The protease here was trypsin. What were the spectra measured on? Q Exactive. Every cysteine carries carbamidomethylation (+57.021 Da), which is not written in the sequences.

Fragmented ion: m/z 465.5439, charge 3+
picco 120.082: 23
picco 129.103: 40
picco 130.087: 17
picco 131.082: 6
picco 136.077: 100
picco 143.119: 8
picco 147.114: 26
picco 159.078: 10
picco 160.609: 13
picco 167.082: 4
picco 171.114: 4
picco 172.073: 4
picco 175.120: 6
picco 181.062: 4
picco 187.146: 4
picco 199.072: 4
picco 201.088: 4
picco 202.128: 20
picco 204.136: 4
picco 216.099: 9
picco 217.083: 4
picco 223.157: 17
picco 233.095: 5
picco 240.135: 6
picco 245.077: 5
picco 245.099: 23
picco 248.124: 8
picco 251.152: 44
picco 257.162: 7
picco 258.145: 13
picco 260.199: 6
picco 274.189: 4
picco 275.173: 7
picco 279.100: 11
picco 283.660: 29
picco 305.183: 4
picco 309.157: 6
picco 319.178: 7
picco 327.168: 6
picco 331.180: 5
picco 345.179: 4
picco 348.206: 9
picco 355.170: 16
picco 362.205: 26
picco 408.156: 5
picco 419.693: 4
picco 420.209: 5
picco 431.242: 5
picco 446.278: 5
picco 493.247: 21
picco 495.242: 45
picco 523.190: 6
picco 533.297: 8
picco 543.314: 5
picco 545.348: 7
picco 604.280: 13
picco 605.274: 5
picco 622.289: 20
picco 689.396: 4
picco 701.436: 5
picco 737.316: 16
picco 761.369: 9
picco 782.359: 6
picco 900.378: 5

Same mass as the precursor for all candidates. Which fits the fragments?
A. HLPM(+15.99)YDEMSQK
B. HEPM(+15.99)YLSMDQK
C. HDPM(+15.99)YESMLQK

A, which is HLPM(+15.99)YDEMSQK.

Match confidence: 0.99
Assignments: 129.103 is y1-18, 130.087 is y1-17, 136.077 is imm(Y), 147.114 is y1, 216.099 is int. SQ, 217.083 is int. DE-28, 223.157 is a2, 245.077 is int. DE, 245.099 is int. PM(+15.99), 248.124 is b4^2, 251.152 is b2, 257.162 is y2-18, 258.145 is y2-17, 275.173 is y2, 279.100 is int. YD, 345.179 is y3-17, 348.206 is b3, 362.205 is y3, 431.242 is b4-64, 493.247 is y4, 495.242 is b4, 523.190 is int. PM(+15.99)YD, 604.280 is y5-18, 622.289 is y5, 737.316 is y6, 900.378 is y7